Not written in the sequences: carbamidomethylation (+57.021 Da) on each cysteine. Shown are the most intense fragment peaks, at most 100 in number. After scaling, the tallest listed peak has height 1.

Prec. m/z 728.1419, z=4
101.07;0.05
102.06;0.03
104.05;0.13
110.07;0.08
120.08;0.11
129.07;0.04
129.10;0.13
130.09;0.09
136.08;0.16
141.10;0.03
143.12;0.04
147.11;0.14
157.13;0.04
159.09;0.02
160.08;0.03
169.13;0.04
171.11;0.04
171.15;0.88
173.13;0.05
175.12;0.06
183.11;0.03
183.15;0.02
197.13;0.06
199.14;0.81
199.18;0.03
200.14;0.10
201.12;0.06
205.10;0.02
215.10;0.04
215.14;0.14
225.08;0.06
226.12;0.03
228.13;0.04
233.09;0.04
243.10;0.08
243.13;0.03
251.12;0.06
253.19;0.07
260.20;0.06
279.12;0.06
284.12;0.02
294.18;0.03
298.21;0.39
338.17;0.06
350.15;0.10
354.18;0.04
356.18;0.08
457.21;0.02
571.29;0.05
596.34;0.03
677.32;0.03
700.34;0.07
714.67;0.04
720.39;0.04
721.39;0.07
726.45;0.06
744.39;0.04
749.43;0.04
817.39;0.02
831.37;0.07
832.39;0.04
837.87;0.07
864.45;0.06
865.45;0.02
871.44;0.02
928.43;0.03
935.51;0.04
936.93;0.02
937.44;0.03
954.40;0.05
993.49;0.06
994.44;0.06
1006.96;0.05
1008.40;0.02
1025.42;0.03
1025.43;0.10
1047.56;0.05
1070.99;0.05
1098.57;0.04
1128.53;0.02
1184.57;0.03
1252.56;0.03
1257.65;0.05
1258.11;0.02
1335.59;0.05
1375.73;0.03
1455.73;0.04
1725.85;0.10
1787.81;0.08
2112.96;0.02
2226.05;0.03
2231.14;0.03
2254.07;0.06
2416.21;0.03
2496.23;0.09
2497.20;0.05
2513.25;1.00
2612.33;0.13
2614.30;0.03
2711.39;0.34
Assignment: VVVVPADDRNNGNAINTLADLPQQLIK + a sodium ion in place of a proton (+21.982 Da) (site open) [uncertain]
Measured neutral mass: 2908.538 Da
Peak identities: 101.07 immonium Q, 129.10 y1-H2O, 130.09 y1-NH3, 147.11 y1, 169.13 int. VP-CO, 171.15 a2, 197.13 int. VP, 199.14 b2, 215.14 int. TL, 226.12 int. PQ, 228.13 int. IN, 260.20 y2, 284.12 int. PAD, 298.21 b3, 354.18 int. PQQ, 726.45 y6, 871.44 y24+++, 1047.56 y9, 1375.73 y12, 2416.21 y22, 2496.23 y23-NH3, 2513.25 y23, 2612.33 y24, 2711.39 y25

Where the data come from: Protease used: trypsin. MS instrument: Q Exactive. The software merged each recognised isotope cluster into one peak at charge 1.